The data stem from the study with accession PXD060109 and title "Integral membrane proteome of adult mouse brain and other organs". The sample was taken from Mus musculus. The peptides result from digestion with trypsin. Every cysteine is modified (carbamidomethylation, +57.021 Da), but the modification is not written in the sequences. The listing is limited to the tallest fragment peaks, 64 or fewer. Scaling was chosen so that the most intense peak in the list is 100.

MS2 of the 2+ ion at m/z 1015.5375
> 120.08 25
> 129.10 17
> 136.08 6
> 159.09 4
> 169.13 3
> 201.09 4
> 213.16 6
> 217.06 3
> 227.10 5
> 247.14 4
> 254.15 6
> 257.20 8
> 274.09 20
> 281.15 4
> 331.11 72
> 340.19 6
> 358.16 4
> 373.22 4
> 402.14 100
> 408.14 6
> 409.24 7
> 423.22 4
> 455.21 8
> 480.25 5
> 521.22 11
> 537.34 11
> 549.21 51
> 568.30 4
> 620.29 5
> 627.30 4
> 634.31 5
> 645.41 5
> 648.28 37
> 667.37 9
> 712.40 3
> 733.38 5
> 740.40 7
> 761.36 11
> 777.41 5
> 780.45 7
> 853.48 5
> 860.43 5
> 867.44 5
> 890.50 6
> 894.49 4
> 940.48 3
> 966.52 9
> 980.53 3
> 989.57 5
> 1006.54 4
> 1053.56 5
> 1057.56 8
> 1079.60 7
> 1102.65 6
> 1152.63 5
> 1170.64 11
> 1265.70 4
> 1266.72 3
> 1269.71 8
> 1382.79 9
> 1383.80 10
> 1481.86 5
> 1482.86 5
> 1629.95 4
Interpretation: [Formyl]-GMGGAFVLVLYDEIKKYV [0.90]
Modifications: formylation on the N-terminus; Molecular formula: C96H148N20O26S; Precursor error: +0.5 ppm; Cleavages seen: 13 of 17; Neutral mass: 2029.060 Da; Order taken from the database: G1-M2, D12-I14, Y17-V18
Annotated peaks: y2 at 281.15; y3 at 409.24; y4 at 537.34; y7 at 894.49; y8 at 1057.56; y9 at 1170.64; y10 at 1269.71; y11 at 1382.79; y12 at 1481.86; b2 at 217.06; b3 at 274.09; b4 at 331.11; b5 at 402.14; b6 at 549.21; b7 at 648.28; b8 at 761.36; b9 at 860.43; y9-H2O at 1152.63; a7 at 620.29; int(VL) at 213.16; int(FV) at 247.14; int(KK) at 257.20; int(DEI) at 358.16; int(YDE) at 408.14; int(LYDE) at 521.22; immonium F at 120.08; immonium Y at 136.08; y12 isotope at 1482.86